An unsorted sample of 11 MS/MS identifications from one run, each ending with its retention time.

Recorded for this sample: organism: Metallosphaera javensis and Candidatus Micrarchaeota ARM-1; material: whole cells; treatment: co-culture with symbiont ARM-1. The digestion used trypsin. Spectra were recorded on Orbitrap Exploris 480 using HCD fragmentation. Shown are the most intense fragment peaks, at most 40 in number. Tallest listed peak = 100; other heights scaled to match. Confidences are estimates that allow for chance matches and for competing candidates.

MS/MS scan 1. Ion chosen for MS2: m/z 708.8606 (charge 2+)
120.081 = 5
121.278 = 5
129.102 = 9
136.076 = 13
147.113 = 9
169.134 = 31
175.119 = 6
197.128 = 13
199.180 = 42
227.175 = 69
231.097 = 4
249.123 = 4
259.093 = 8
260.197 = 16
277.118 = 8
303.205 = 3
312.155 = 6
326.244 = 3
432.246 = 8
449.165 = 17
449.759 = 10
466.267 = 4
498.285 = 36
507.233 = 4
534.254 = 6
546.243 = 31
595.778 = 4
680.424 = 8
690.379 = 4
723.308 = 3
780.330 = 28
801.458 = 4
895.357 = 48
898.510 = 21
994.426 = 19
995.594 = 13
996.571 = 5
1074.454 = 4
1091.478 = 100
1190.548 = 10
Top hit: ILVPVDGSENSMR
Chance of being right: 0.99
Ion assignments: int(VP-CO) = 169.134, y1 = 175.119, int(VP) = 197.128, a2 = 199.180, b2 = 227.175, int(PVD) = 312.155, b3 = 326.244, y4 = 507.233, y10^2+ = 546.243, y11^2+ = 595.778, y6 = 723.308, y7 = 780.330, y8 = 895.357, y9 = 994.426, y10-NH3 = 1074.454, y10 = 1091.478, y11 = 1190.548
RT (min): 42.8

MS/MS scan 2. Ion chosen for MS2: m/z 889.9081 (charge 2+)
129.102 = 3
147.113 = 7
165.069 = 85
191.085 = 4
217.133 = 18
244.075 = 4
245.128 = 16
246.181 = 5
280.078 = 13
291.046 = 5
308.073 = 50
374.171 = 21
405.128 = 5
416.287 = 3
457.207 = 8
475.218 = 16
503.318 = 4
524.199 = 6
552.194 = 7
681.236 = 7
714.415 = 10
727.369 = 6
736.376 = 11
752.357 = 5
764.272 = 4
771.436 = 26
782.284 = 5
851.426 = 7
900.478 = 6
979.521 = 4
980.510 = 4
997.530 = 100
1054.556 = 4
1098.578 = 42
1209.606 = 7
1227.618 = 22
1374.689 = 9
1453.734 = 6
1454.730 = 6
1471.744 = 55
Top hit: M[Oxidation]C[Carbamidomethyl]PFETPEGPNSGLVK
Chance of being right: 0.99
Ion assignments: y1-H2O = 129.102, y1 = 147.113, int(PF-CO) = 217.133, b2-CH4SO = 244.075, int(PF) = 245.128, y2 = 246.181, a2 = 280.078, b2 = 308.073, int(PFE) = 374.171, b3 = 405.128, y4 = 416.287, int(PFET) = 475.218, y5 = 503.318, a4 = 524.199, b4 = 552.194, b5 = 681.236, y7 = 714.415, y14-H2O^2+ = 727.369, y14^2+ = 736.376, b6-H2O = 764.272, y8 = 771.436, b6 = 782.284, y9 = 900.478, y10-H2O = 979.521, y10-NH3 = 980.510, y10 = 997.530, y11 = 1098.578, y12-H2O = 1209.606, y12 = 1227.618, y13 = 1374.689, y14-H2O = 1453.734, y14-H2O isotope = 1454.730, y14 = 1471.744
RT (min): 43.7

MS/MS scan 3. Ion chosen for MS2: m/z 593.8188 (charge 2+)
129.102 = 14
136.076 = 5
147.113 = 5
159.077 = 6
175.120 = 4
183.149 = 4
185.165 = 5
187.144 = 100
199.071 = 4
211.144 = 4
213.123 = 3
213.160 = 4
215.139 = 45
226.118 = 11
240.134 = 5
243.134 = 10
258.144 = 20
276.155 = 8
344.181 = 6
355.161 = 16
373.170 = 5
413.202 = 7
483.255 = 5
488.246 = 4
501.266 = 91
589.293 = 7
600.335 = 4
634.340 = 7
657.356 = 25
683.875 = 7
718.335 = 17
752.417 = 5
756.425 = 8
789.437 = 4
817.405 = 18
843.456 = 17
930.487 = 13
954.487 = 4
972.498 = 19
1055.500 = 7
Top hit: TLESVGVPQEK
Chance of being right: 0.99
Ion assignments: y1-H2O = 129.102, y1 = 147.113, a2 = 187.144, b2 = 215.139, int(PQ) = 226.118, int(LE) = 243.134, y2-H2O = 258.144, y2 = 276.155, b3 = 344.181, int(PQE) = 355.161, int(ESVG) = 373.170, b4-H2O = 413.202, y4-H2O = 483.255, y4 = 501.266, y5 = 600.335, y6 = 657.356, y7 = 756.425, y8 = 843.456, y9-H2O = 954.487, y9 = 972.498
RT (min): 30.7

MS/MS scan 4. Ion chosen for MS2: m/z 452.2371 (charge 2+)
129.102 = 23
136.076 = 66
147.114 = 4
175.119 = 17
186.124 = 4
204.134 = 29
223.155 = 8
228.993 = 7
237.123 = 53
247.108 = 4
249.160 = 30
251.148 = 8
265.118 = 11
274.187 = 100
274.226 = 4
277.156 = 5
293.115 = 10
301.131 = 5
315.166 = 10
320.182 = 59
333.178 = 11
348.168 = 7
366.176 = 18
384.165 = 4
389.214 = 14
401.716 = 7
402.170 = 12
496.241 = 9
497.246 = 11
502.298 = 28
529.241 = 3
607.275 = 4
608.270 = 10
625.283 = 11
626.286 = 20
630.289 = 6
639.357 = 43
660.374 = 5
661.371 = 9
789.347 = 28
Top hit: TYHLDVR
Chance of being right: 0.99
Ion assignments: imm. Y = 136.076, y1 = 175.119, int(HL-CO) = 223.155, a2 = 237.123, b2-H2O = 247.108, int(HL) = 251.148, b2 = 265.118, y2 = 274.187, int(YH) = 301.131, y5^2+ = 320.182, int(HLD) = 366.176, b3-H2O = 384.165, y3 = 389.214, y6^2+ = 401.716, b4-H2O = 497.246, y4 = 502.298, int(YHLD) = 529.241, b5 = 630.289, y5 = 639.357
RT (min): 23.7

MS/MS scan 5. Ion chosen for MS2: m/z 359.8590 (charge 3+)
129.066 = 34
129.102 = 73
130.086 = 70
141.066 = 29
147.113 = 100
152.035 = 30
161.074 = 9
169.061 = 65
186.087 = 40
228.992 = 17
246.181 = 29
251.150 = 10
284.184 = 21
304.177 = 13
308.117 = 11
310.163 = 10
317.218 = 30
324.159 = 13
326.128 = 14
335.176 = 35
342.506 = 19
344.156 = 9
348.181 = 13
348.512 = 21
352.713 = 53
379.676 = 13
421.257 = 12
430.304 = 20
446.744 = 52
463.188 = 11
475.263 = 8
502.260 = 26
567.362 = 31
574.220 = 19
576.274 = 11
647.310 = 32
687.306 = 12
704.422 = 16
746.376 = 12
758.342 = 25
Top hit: GQGMHHLAVK
Chance of being right: 0.99
Ion assignments: y1-H2O = 129.102, y1-NH3 = 130.086, y1 = 147.113, b2-NH3 = 169.061, b2 = 186.087, y2 = 246.181, int(HL) = 251.150, y5^2+ = 284.184, y3 = 317.218, int(GMH) = 326.128, y6^2+ = 352.713, int(HLAV) = 421.257, y4 = 430.304, y8^2+ = 446.744, int(GMHH) = 463.188, y9-NH3^2+ = 502.260, y5 = 567.362, y6 = 704.422
RT (min): 17.0

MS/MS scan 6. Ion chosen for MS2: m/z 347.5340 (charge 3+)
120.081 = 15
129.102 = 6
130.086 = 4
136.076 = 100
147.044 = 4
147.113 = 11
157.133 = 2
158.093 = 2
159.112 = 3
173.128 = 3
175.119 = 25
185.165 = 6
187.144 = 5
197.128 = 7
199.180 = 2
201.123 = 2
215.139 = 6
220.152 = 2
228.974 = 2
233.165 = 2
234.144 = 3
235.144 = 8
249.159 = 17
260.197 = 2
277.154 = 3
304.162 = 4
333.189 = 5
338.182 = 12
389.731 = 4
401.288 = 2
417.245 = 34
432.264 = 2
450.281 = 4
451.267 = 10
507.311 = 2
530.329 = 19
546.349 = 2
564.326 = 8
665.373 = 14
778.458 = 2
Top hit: YVLTNFKR
Chance of being right: 0.99
Ion assignments: imm. F = 120.081, imm. Y = 136.076, y1-NH3 = 158.093, y1 = 175.119, int(LT-CO) = 187.144, int(LT-H2O) = 197.128, int(LT) = 215.139, a2 = 235.144, y5^2+ = 333.189, y6^2+ = 389.731, y3 = 450.281, y4 = 564.326, y5 = 665.373, y6 = 778.458
RT (min): 27.4

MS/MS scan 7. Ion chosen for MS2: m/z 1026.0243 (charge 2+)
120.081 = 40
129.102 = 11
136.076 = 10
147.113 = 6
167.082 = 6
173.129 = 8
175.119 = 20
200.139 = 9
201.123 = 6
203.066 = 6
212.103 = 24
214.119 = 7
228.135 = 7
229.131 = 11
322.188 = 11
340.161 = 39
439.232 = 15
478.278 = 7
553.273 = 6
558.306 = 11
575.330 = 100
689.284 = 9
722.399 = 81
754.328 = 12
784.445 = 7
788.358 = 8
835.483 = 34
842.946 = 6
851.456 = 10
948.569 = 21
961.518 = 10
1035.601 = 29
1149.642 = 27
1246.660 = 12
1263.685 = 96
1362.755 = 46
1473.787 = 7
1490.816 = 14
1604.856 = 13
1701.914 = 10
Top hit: SDFPNQVNNSLIFPGVFR
Chance of being right: 0.99
Ion assignments: imm. F = 120.081, int(SL-CO) = 173.129, y1 = 175.119, int(QV-CO) = 200.139, int(SL) = 201.123, b2 = 203.066, int(PN) = 212.103, int(VN) = 214.119, int(QV) = 228.135, y2 = 322.188, int(PNQ) = 340.161, int(PNQV) = 439.232, y4 = 478.278, int(PNQVN) = 553.273, y5-NH3 = 558.306, y5 = 575.330, b6 = 689.284, y6 = 722.399, b7 = 788.358, y7 = 835.483, y15-NH3^2+ = 842.946, y15^2+ = 851.456, y8 = 948.569, y9 = 1035.601, y10 = 1149.642, y11-NH3 = 1246.660, y11 = 1263.685, y12 = 1362.755, y13-NH3 = 1473.787, y13 = 1490.816, y14 = 1604.856, y15 = 1701.914
RT (min): 74.2

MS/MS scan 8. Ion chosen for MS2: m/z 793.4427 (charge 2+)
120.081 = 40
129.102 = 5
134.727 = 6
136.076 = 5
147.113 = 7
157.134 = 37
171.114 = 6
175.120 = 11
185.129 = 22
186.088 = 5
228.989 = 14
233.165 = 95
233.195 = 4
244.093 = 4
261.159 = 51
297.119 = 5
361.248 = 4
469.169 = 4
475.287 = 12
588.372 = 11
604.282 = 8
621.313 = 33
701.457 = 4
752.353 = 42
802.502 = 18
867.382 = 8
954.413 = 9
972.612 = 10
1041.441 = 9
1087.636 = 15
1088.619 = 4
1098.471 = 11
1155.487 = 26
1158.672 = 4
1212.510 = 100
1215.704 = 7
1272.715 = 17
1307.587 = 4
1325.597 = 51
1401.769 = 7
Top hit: ALEGGADGLTLINTLK
Chance of being right: 0.99
Ion assignments: y1-H2O = 129.102, y1 = 147.113, a2 = 157.134, b2 = 185.129, int(GGA) = 186.088, int(EGG) = 244.093, y3 = 361.248, y4 = 475.287, y5 = 588.372, y6 = 701.457, y7 = 802.502, y9 = 972.612, y10 = 1087.636, y11 = 1158.672, y12 = 1215.704, y13 = 1272.715, y14 = 1401.769
RT (min): 64.2

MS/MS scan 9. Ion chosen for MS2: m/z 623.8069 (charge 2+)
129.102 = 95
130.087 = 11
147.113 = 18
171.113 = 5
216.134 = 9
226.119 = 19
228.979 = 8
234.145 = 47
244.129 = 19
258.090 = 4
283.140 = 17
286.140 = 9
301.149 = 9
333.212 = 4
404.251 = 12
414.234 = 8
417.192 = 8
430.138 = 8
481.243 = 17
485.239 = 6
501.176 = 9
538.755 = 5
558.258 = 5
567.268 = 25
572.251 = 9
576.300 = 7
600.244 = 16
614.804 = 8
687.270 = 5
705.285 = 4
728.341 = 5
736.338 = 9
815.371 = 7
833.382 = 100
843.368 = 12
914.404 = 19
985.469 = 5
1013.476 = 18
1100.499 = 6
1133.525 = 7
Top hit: IGDKPC[Carbamidomethyl]GDAVSK
Chance of being right: 0.99
Ion assignments: y1-H2O = 129.102, y1-NH3 = 130.087, y1 = 147.113, b2 = 171.113, y2-H2O = 216.134, y2 = 234.145, int(DK) = 244.129, int(PC[Carbamidomethyl]) = 258.090, b3 = 286.140, int(GDK) = 301.149, y3 = 333.212, y4 = 404.251, b4 = 414.234, y8^2+ = 417.192, int(PC[Carbamidomethyl]GD) = 430.138, y9^2+ = 481.243, int(PC[Carbamidomethyl]GDA) = 501.176, y10^2+ = 538.755, y11-H2O^2+ = 558.258, y11^2+ = 567.268, y6 = 576.300, int(PC[Carbamidomethyl]GDAV) = 600.244, p-H2O^2+ = 614.804, b7 = 728.341, y7 = 736.338, y8-H2O = 815.371, y8 = 833.382, b8 = 843.368, b9 = 914.404, b10 = 1013.476, b11 = 1100.499, y11 = 1133.525
RT (min): 17.1

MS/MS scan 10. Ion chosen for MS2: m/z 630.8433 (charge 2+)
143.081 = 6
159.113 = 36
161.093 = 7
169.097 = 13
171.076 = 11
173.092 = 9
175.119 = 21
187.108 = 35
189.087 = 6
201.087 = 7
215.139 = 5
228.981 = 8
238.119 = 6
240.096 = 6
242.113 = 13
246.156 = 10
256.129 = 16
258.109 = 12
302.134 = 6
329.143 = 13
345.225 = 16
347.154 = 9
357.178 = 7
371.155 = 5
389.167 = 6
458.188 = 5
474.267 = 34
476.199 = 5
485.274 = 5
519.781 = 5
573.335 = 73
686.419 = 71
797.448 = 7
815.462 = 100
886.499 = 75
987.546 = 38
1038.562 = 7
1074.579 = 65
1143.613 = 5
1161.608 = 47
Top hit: VSSTAEIVEVAR
Chance of being right: 0.99
Ion assignments: a2 = 159.113, int(ST-CO) = 161.093, b2-H2O = 169.097, int(ST-H2O) = 171.076, int(TA) = 173.092, y1 = 175.119, b2 = 187.108, int(ST) = 189.087, int(AE) = 201.087, y2 = 246.156, b3-H2O = 256.129, int(TAE) = 302.134, y3 = 345.225, int(SSTA) = 347.154, b4-H2O = 357.178, int(STAE) = 389.167, y4 = 474.267, y9-H2O^2+ = 485.274, y5 = 573.335, y6 = 686.419, y7-H2O = 797.448, y7 = 815.462, y8 = 886.499, y9 = 987.546, y10 = 1074.579, y11 = 1161.608
RT (min): 37.3

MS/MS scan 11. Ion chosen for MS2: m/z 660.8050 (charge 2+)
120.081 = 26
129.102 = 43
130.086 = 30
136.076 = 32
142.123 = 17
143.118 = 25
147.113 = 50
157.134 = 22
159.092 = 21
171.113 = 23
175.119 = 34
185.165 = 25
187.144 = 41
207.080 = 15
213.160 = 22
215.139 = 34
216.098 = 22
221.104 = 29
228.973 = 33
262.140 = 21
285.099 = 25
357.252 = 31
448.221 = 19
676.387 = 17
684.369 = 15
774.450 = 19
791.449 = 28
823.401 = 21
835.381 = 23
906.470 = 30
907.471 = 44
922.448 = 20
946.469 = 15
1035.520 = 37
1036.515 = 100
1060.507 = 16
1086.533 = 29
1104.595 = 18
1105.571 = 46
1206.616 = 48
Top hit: M[Oxidation]HNVFLDWDK
Chance of being right: 0.99
Ion assignments: imm. F = 120.081, y1-H2O = 129.102, y1-NH3 = 130.086, y1 = 147.113, imm. W = 159.092, b2-CH4SO = 221.104, y2 = 262.140, b2 = 285.099, y3 = 448.221, y6 = 823.401, y8 = 1036.515
RT (min): 43.7